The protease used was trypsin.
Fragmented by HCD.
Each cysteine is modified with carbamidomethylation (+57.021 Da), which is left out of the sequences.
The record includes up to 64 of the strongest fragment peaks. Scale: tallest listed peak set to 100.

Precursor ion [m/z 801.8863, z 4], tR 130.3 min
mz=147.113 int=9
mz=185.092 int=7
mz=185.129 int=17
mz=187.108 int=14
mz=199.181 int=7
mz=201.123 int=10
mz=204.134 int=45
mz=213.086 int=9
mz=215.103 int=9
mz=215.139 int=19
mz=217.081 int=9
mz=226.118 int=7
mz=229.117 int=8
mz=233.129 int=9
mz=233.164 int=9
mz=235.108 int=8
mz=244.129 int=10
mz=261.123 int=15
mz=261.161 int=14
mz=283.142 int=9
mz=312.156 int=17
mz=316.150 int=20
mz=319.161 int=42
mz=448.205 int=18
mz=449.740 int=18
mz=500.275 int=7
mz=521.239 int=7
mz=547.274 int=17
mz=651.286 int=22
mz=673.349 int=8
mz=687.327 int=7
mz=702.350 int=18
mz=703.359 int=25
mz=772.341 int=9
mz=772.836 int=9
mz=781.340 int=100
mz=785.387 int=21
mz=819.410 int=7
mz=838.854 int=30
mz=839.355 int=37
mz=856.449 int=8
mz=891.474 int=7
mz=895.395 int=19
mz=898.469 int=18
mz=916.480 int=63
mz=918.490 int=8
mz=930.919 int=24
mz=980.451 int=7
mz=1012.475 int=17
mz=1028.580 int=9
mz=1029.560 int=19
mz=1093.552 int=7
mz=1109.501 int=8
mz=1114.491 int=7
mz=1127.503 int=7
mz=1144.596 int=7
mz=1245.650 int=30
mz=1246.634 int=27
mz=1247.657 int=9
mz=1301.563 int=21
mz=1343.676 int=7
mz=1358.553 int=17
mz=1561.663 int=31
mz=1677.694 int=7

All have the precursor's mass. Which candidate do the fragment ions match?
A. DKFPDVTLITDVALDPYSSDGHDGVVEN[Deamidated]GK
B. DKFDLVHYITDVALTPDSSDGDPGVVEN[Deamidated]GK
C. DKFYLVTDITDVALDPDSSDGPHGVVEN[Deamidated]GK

A, which is DKFPDVTLITDVALDPYSSDGHDGVVEN[Deamidated]GK. Count of matched b and y ions: 22 for A, 7 for B and 8 for C.

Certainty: 98%
Ions assigned:
147.113 → y1
185.092 → internal PD-CO
185.129 → internal AL
187.108 → y2-NH3
201.123 → internal VT
204.134 → y2
213.086 → internal PD
215.103 → internal DV
215.139 → internal TL
217.081 → internal TD
226.118 → b2-H2O
229.117 → internal LD
233.129 → internal PY-CO
244.129 → b2
261.123 → internal PY
312.156 → internal PDV
316.150 → internal DVT
319.161 → y3
448.205 → y4
449.740 → b8-H2O(2+)
521.239 → y15(3+)
547.274 → y5
651.286 → y13(2+)
702.350 → b6
703.359 → y7
772.341 → y15-H2O(2+)
772.836 → y15-NH3(2+)
781.340 → y15(2+)
785.387 → b7-H2O
838.854 → y16(2+)
839.355 → y16(2+)+i
895.395 → y17(2+)
898.469 → b8-H2O
916.480 → b8
930.919 → y18(2+)
980.451 → y19(2+)
1012.475 → y10
1029.560 → b9
1109.501 → y11-H2O
1127.503 → y11
1245.650 → b11
1301.563 → y13
1561.663 → y15